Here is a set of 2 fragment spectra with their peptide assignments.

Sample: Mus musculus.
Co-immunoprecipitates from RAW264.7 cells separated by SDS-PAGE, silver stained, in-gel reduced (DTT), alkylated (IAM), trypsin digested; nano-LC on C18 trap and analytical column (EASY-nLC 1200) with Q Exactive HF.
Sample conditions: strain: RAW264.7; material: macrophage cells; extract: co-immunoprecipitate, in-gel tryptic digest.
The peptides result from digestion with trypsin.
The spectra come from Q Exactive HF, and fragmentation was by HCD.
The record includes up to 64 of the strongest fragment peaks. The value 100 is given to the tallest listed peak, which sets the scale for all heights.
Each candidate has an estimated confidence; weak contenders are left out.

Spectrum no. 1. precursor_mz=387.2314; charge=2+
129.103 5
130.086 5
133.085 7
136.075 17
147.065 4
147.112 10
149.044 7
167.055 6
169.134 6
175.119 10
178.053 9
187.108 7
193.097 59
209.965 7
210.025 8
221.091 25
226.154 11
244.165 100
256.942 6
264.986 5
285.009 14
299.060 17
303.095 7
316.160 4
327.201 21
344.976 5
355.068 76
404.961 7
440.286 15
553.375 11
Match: GYLPVPK [98%]
Share of listed intensity explained: 53%; Protein: Choline/ethanolamine transporter FLVCR1 (Flvcr1, B2RXV4); Stretches of unproven order: G1-Y2, P4-V5
What each peak is:
129.103 5 y1-H2O
130.086 5 y1-NH3
133.085 7 n/a
136.075 17 Imm-Y
147.065 4 n/a
147.112 10 y1
149.044 7 n/a
167.055 6 n/a
169.134 6 n/a
175.119 10 n/a
178.053 9 n/a
187.108 7 n/a
193.097 59 a2
209.965 7 n/a
210.025 8 n/a
221.091 25 b2
226.154 11 y2-H2O
244.165 100 y2
256.942 6 n/a
264.986 5 n/a
285.009 14 n/a
299.060 17 n/a
303.095 7 n/a
316.160 4 b3-H2O
327.201 21 n/a
344.976 5 n/a
355.068 76 n/a
404.961 7 n/a
440.286 15 y4
553.375 11 y5

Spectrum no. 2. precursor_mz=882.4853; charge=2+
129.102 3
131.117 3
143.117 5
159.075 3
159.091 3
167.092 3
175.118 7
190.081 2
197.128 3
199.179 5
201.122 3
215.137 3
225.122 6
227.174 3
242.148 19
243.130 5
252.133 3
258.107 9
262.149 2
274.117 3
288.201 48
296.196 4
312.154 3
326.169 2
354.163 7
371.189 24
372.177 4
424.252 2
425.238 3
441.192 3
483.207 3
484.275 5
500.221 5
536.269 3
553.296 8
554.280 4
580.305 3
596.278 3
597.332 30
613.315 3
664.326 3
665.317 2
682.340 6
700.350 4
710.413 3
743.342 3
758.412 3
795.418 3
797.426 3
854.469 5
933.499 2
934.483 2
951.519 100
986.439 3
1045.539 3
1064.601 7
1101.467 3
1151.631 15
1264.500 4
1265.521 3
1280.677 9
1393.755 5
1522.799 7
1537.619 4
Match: IQELESLPGSLPPDLR [90%]
Share of listed intensity explained: 75%; Protein: SWI/SNF-related matrix-associated actin-dependent regulator of chromatin subfamily A member 2 (Smarca2, Q6DIC0); Stretches of unproven order: I1-Q2, G9-S10, P12-D14
What each peak is:
129.102 3 n/a
131.117 3 n/a
143.117 5 n/a
159.075 3 n/a
159.091 3 n/a
167.092 3 n/a
175.118 7 y1
190.081 2 n/a
197.128 3 n/a
199.179 5 n/a
201.122 3 int(SL)
215.137 3 int(EL-CO)
225.122 6 b2-NH3
227.174 3 n/a
242.148 19 b2
243.130 5 int(EL)
252.133 3 n/a
258.107 9 int(QE)
262.149 2 n/a
274.117 3 n/a
288.201 48 y2
296.196 4 n/a
312.154 3 n/a
326.169 2 int(PDL)
354.163 7 b3-NH3
371.189 24 b3
372.177 4 int(ELE)
424.252 2 n/a
425.238 3 n/a
441.192 3 n/a
483.207 3 n/a
484.275 5 b4
500.221 5 n/a
536.269 3 n/a
553.296 8 n/a
554.280 4 n/a
580.305 3 y5-NH3
596.278 3 n/a
597.332 30 y5
613.315 3 b5
664.326 3 n/a
665.317 2 n/a
682.340 6 b6-H2O
700.350 4 b6
710.413 3 y6
743.342 3 n/a
758.412 3 n/a
795.418 3 b7-H2O
797.426 3 n/a
854.469 5 y8
933.499 2 y9-H2O
934.483 2 y9-NH3
951.519 100 y9
986.439 3 n/a
1045.539 3 n/a
1064.601 7 y10
1101.467 3 n/a
1151.631 15 y11
1264.500 4 n/a
1265.521 3 n/a
1280.677 9 y12
1393.755 5 y13
1522.799 7 y14
1537.619 4 n/a